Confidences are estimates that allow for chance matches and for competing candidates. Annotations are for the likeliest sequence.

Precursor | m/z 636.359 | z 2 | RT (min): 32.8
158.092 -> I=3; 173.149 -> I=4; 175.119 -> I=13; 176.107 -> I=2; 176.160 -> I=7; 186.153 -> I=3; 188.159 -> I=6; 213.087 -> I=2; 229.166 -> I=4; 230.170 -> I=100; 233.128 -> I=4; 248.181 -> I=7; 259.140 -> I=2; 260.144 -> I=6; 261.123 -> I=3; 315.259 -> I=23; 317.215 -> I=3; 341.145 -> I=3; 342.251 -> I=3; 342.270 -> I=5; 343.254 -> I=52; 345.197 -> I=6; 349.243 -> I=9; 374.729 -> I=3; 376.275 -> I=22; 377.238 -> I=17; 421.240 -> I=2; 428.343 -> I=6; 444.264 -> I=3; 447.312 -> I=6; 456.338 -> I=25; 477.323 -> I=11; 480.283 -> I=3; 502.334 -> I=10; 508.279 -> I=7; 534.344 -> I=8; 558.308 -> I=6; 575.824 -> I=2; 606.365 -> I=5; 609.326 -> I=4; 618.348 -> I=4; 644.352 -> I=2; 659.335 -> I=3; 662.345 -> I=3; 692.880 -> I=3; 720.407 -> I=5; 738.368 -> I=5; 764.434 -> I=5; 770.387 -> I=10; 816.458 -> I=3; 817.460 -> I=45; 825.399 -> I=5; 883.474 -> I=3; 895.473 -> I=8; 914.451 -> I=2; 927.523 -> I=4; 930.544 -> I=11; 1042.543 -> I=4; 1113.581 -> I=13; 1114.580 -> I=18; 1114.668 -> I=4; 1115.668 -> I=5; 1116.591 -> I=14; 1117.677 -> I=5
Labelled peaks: 175.12 -> y1 +R, 502.33 -> y4 +IIT, 927.52 -> y8, 345.20 -> b1 +(tmt)-D, 444.26 -> b2 +V, 558.31 -> b3 +N, 770.39 -> b5 +PD, 883.47 -> b6 +I, 158.09 -> y1-NH3, 259.14 -> y2-NH3, 230.17 -> intact tag
ID: (tmt)-DVNPDIITR
P(correct): 75%
Could also be: none of these 25%

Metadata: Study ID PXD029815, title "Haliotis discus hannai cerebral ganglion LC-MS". Derived from Haliotis discus hannai. The peptides result from digestion with trypsin. Run on LTQ FT, fragmented with HCD.